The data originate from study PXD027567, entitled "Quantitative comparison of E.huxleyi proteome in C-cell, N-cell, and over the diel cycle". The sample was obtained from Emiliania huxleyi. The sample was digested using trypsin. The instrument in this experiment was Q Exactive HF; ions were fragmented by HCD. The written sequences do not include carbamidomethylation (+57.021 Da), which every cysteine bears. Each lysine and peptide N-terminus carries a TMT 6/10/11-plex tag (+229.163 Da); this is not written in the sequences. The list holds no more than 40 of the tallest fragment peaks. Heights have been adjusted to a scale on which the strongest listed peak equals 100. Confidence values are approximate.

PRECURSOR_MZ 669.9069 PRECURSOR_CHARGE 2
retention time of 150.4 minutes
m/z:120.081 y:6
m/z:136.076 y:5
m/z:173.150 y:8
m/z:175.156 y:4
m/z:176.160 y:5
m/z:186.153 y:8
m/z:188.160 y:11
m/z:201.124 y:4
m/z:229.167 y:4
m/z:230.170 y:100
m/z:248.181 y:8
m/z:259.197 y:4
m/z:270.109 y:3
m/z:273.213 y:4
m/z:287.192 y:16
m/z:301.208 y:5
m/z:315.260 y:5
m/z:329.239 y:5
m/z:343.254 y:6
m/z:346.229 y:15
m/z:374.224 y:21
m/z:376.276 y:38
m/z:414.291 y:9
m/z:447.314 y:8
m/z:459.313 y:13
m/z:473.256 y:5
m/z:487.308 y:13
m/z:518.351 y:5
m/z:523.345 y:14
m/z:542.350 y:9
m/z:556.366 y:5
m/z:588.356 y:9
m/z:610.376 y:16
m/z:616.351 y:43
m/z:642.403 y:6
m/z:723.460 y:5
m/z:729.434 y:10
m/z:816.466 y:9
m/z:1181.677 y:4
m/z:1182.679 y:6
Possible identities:
* GSLELSFK	confident
Modified residues: only the fixed ones; Chemical formula: C56[13C]8H105N11[15N]2O17; Precursor error: +2.4 ppm; Order not fixed by the main ion series: none
Fragment annotation: 376.28 [y1] | 523.35 [y2] | 610.38 [y3] | 723.46 [y4] | 287.19 [b1] | 374.22 [b2] | 487.31 [b3] | 616.35 [b4] | 729.43 [b5] | 816.47 [b6] | 259.20 [a1] | 346.23 [a2] | 459.31 [a3] | 588.36 [a4] | 201.12 [internal SL] | 120.08 [Imm-F] | 230.17 [tag ion]